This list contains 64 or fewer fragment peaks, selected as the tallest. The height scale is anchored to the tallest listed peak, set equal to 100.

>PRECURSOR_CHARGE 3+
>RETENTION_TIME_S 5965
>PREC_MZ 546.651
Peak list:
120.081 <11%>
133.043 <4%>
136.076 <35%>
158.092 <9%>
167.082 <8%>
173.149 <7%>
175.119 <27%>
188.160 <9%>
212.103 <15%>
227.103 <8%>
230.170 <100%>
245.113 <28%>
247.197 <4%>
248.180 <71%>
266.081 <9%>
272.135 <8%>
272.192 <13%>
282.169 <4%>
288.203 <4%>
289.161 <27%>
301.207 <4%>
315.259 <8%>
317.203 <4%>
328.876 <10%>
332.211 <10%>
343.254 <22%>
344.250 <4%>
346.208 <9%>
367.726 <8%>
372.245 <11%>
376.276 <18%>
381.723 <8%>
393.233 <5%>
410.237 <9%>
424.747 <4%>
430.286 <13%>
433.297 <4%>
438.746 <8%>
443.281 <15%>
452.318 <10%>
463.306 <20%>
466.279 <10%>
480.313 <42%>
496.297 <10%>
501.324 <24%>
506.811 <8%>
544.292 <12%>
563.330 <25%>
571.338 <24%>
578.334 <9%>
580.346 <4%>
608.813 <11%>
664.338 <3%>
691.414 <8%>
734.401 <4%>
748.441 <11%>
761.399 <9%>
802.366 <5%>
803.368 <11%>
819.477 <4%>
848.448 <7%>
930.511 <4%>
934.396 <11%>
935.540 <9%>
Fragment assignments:
230.170  cleaved tag
315.259  a_1
343.254  b_1
346.208  b_4++
376.276  y_1
410.237  b_5++
452.318  a_2
463.306  y_2
480.313  b_2
578.334  y_3
691.414  b_4
748.441  y_5
819.477  precursor++
Best candidate: [+229.1629]-LHPNQAGLDSK[+229.1629] - 99%
Matched intensity: 31% | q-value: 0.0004 | Residues whose order the peaks leave open: P3-N4, G7-L8

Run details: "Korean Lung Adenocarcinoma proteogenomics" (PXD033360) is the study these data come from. This sample is of Homo sapiens origin. Conditions of this sample: material: lung tissue; clinical group: never-smoker lung adenocarcinoma without EGFR or ALK alteration; extract: tryptic peptides, high-pH reversed-phase fraction, global proteome; fraction: 24. The protease used was trypsin. The peptide ions were fragmented by HCD; the mass spectrometer was Q Exactive.